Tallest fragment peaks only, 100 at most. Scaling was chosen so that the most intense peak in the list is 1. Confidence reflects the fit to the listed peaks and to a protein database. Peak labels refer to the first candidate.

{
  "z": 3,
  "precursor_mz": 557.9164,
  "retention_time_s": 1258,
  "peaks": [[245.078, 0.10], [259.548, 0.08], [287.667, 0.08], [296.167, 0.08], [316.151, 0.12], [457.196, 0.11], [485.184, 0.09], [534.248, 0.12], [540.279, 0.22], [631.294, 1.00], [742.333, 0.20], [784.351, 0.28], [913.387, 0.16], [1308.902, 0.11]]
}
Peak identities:
631.294 → y5
784.351 → b8
540.279 → b6
742.333 → y6-17
913.387 → b9
316.151 → y5(2+)
534.248 → y4
457.196 → b9(2+)
245.078 → internal-ED
296.167 → b4-18
ID: AGKGPEEDEQPEEEK
How sure: 0.90
Elemental formula: C68H106N18O31 | Precursor mass error: +0.1 ppm | Backbone bonds with an ion: 5 of 14 | Protein: 40S ribosomal protein S25 (BV898_08342, A0A1W0WQU1) | Species: Hypsibius exemplaris | Order taken from the database: A1-E6, E7-D8, E12-K15

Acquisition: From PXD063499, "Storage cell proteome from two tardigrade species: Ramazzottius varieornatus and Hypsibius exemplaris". The study's record names Ramazzottius varieornatus and Hypsibius exemplaris. Sample conditions: material: storage cells; treatment: starved 48 h. The digesting enzyme was trypsin. Acquisition: HCD on Orbitrap Exploris 480.